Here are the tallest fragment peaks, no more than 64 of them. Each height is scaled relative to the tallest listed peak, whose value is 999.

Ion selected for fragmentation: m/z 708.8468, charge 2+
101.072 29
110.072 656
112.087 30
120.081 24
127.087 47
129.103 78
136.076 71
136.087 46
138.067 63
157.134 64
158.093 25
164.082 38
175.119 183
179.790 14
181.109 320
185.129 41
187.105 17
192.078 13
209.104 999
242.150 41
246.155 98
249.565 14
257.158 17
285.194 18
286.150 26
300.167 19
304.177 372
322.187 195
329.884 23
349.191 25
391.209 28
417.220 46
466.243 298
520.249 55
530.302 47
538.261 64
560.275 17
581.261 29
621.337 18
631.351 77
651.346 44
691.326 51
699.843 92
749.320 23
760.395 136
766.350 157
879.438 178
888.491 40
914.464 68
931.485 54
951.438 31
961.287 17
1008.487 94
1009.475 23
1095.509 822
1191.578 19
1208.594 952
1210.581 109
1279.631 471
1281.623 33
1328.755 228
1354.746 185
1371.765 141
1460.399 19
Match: HAISEINADYQR - firm, 99%
Modified residues: none
Explained intensity: 76%
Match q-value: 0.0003
Neutral mass: 1415.679 Da
Peak labels:
* 101.072 = immonium Q
* 110.072 = immonium H
* 112.087 = immonium R-NH3
* 136.076 = immonium Y
* 157.134 = internal-AI-CO
* 158.093 = y1-NH3
* 175.119 = y1
* 181.109 = a2
* 185.129 = internal-AI
* 209.104 = b2
* 286.150 = y2-NH3
* 304.177 = b3-H2O
* 322.187 = b3
* 391.209 = b4-H2O
* 466.243 = y3
* 520.249 = b5-H2O
* 538.261 = b5
* 651.346 = b6
* 699.843 = precursor-H2O(2+)
* 749.320 = y6-NH3
* 766.350 = y6
* 879.438 = y7
* 1008.487 = y8
* 1095.509 = y9
* 1191.578 = y10-NH3
* 1208.594 = y10
* 1279.631 = y11

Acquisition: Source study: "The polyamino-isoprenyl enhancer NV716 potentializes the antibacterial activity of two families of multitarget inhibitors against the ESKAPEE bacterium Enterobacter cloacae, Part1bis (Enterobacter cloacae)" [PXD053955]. The sample was taken from Enterobacter cloacae. Recorded for this sample: strain: ATCC 23355; material: cell lysate; extract: streptavidin enrichment of click-labelled proteins. The protease here was trypsin. Tandem mass spectra were obtained on Q Exactive Plus. Peaks come from MaxQuant's processed lists, in which most multiply charged fragments are given as 1+.